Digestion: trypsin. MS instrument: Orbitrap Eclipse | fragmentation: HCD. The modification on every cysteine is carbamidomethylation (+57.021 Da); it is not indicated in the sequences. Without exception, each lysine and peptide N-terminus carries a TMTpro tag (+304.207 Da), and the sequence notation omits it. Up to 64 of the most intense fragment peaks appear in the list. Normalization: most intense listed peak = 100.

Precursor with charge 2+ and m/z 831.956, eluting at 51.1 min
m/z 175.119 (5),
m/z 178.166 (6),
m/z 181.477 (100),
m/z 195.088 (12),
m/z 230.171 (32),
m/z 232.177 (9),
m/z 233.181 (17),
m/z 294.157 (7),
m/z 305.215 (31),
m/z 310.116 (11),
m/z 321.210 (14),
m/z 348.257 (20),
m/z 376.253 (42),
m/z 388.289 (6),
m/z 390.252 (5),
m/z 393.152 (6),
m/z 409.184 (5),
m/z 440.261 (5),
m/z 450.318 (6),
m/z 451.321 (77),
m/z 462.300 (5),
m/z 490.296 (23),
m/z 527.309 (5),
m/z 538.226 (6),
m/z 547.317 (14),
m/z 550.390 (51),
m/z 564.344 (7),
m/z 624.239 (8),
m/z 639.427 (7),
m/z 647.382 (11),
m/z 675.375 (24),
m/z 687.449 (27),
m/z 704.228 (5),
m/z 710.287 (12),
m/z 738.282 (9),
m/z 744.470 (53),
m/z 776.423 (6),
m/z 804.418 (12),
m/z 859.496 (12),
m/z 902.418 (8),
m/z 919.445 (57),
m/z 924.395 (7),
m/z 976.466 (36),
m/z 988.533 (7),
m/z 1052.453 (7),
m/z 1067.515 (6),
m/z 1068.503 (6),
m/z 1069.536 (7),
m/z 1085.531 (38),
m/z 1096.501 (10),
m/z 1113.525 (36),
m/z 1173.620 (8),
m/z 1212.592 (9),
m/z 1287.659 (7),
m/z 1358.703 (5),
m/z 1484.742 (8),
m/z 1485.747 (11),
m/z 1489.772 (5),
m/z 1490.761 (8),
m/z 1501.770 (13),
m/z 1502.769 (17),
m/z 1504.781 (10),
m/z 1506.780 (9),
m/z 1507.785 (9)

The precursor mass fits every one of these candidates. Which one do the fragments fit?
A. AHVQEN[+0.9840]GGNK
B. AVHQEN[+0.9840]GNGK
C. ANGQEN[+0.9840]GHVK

Option C. Matched b and y ions stand at 4 for A, 4 for B and 17 for C.

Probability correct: 99%
Ions assigned:
- y1+, 451.32
- b6+, 919.45
- y4+, 744.47
- y2+, 550.39
- b1+, 376.25
- a8+, 1085.53
- b7+, 976.47
- b8+, 1113.53
- whole tag, 305.22
- y3+, 687.45
- b4+, 675.38
- b2+, 490.30
- a1+, 348.26
- b3+, 547.32
- y5+, 859.50
- b5+, 804.42
- internal GH, 195.09
- internal N[+0.9840]GH, 310.12
- a4+, 647.38
- b8-NH3+, 1096.50
- b9+, 1212.59
- y8+, 1173.62
- b6-NH3+, 902.42
- y6+, 988.53
- y9+, 1287.66
- internal GHV, 294.16
- a5+, 776.42
- internal N[+0.9840]GHV, 409.18
- a2+, 462.30